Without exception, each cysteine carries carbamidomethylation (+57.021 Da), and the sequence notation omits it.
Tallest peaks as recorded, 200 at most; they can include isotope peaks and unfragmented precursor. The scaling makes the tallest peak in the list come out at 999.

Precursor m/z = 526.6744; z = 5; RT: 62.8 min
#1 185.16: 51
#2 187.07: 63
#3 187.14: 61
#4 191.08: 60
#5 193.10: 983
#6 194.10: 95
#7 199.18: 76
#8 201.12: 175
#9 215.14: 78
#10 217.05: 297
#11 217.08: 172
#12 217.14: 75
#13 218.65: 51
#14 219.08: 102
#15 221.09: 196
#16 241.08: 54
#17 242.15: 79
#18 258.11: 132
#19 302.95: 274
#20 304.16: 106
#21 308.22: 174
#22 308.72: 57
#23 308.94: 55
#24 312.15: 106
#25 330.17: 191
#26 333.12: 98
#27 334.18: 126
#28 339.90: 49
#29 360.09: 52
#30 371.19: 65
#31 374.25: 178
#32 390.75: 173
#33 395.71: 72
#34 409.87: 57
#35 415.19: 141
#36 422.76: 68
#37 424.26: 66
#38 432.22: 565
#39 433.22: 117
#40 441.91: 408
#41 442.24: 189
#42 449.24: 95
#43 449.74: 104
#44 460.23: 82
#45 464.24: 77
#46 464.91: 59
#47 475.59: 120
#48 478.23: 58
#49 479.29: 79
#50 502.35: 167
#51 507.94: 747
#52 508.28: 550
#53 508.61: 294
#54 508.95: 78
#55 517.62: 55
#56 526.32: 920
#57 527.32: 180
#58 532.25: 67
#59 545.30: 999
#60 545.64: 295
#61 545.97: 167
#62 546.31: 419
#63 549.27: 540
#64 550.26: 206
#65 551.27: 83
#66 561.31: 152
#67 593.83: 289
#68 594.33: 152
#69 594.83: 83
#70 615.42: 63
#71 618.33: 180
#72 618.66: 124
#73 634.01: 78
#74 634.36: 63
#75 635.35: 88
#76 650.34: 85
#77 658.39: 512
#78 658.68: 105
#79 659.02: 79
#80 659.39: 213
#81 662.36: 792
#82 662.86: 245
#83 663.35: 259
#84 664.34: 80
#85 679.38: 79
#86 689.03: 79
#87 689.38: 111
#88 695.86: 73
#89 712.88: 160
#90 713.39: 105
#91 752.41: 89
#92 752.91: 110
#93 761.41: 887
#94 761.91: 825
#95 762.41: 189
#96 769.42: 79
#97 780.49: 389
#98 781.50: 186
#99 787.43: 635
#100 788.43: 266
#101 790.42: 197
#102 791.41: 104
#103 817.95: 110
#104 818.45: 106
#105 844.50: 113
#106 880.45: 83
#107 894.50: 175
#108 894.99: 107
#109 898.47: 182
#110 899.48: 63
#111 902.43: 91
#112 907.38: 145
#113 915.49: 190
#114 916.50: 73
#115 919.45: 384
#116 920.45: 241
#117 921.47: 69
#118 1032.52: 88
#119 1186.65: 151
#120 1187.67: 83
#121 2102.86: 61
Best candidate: GYLTDLNSMIPTHGGDINDIKKAR (99%)
Modified residues: none
Monoisotopic mass: 2628.3330 Da
Mass error: +1.0 ppm
Bond coverage: 13 of 23
Protein: Pre-mRNA-processing factor 6 (PRPF6, O94906)
Residues: 272-295
Fragment annotation: 193.10: a2, 194.10: a2 M+1, 221.09: b2, 308.22: y5++, 308.72: y5++ M+1, 312.15: internal LTD-H2O, 330.17: internal LTD, 333.12: internal NSM, 334.18: b3, 374.25: y3, 422.76: y7++, 441.91: y12+++, 442.24: y12+++ M+1, 475.59: y13+++, 479.29: y8++, 502.35: y4, 507.94: y14+++, 508.28: y14+++ M+1, 508.61: y14+++ M+2, 532.25: b5-H2O, 593.83: y11++, 615.42: y5, 618.33: y17+++, 618.66: y17+++ M+1, 662.36: y12++, 662.86: y12++ M+1, 663.35: y12++ M+2, 712.88: y13++, 713.39: y13++ M+1, 752.41: y14-H2O++, 752.91: y14-NH3++, 761.41: y14++, 761.91: y14++ M+1, 762.41: y14++ M+2, 817.95: y15++, 818.45: y15++ M+1, 844.50: y7, 1186.65: y11
Probably mixed in: KYADALQEIIQER/3 at m/z 526.28, with 304.16: y2, 432.22: y3, 478.23: b4, 545.30: y4, 549.27: b5, 658.39: y5, 787.43: y6, 915.49: y7, 919.45: b8

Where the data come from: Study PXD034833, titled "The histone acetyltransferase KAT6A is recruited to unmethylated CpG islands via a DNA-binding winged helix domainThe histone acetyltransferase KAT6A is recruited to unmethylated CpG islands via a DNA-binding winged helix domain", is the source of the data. Taxonomy: Homo sapiens. Conditions of this sample: strain: HEK293; material: cells; extract: FLAG immunoprecipitation. enzyme=trypsin. Measured on Q Exactive HF (HCD).